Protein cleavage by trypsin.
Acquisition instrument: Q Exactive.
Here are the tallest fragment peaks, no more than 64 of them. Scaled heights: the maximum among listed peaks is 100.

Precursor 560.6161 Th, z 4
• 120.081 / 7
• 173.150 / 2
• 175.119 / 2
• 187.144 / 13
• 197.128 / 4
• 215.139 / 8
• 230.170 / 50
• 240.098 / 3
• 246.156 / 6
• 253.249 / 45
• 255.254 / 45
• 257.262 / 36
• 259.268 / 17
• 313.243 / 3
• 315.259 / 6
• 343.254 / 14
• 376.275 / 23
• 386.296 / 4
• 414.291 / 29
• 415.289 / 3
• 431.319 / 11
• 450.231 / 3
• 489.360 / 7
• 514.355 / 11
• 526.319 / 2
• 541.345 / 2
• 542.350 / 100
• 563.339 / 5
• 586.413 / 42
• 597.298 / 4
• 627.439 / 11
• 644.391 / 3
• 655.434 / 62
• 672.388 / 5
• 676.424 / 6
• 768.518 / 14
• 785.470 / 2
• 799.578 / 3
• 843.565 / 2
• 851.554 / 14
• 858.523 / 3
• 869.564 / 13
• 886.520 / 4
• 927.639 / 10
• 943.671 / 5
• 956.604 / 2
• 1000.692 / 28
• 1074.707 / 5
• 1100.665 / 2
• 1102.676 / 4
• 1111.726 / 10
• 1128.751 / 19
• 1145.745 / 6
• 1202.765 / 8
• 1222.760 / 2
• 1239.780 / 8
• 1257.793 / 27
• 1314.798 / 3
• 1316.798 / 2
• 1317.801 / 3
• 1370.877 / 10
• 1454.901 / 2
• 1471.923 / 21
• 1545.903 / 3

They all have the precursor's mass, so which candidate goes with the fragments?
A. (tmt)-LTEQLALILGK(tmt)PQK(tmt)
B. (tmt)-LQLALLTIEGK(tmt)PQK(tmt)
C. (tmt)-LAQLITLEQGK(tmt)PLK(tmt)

Answer: C
Ion matches (b and y): 3 for A, 6 for B and 15 for C.

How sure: confident
Marked peaks:
int(IT-28)	187.14
int(IT-18)	197.13
int(IT)	215.14
intact tag	230.17
a1	315.26
b1	343.25
y1	376.28
a2	386.30
b2	414.29
int(GK(tmt))	415.29
y2	489.36
a3	514.36
b3	542.35
y3	586.41
a4	627.44
b4	655.43
int(EQGK(tmt))	672.39
b5	768.52
b6-18	851.55
b6	869.56
y4	943.67
y5	1000.69
y6-17	1111.73
y6	1128.75
y7-18	1239.78
y7	1257.79
y8	1370.88
y9-17	1454.90
y9	1471.92